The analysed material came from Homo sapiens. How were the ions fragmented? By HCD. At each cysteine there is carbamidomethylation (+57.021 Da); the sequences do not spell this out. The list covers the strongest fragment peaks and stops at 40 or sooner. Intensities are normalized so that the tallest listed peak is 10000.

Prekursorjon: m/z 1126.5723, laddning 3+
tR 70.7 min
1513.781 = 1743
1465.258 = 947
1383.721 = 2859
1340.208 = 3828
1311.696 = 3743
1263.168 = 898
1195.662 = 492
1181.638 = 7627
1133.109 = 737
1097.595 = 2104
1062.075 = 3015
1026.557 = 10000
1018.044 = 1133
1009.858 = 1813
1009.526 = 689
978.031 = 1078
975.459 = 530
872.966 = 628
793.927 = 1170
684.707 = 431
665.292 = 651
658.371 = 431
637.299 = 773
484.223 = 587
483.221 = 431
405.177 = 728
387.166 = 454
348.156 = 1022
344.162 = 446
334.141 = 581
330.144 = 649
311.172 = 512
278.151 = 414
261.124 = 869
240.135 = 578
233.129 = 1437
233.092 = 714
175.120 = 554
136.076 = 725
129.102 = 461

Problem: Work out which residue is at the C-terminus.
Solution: Arginine [R].

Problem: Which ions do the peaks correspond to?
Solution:
- 175.120: y1
- 658.371: y5
- 793.927: y13++
- 872.966: y15++
- 978.031: y17++
- 1026.557: y18++
- 1062.075: y19++
- 1097.595: y20++
- 1133.109: y21++
- 1181.638: y22++
- 1263.168: y23++
- 1311.696: y24++
- 1340.208: y25++
- 1383.721: y26++
- 1465.258: y27++
- 1513.781: y28++
- 1009.526: y28+++
- 1195.662: y10-NH3
- 1018.044: y18-NH3++
- 233.092: b2-H2O
- 334.141: b3-H2O
- 233.129: int(PY-CO)
- 240.135: int(PAA)
- 261.124: int(PY)
- 311.172: int(PAAA)
- 330.144: int(PYS-H2O)
- 348.156: int(PYS)
- 405.177: int(PYSG)
- 665.292: int(PYSGPY)
- 136.076: Y immonium
- 1009.858: y28+++ 13C

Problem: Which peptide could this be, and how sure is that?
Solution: {"YSTPYSGPYPAAAPPLSAPNYPTISRPLICR": "99%"}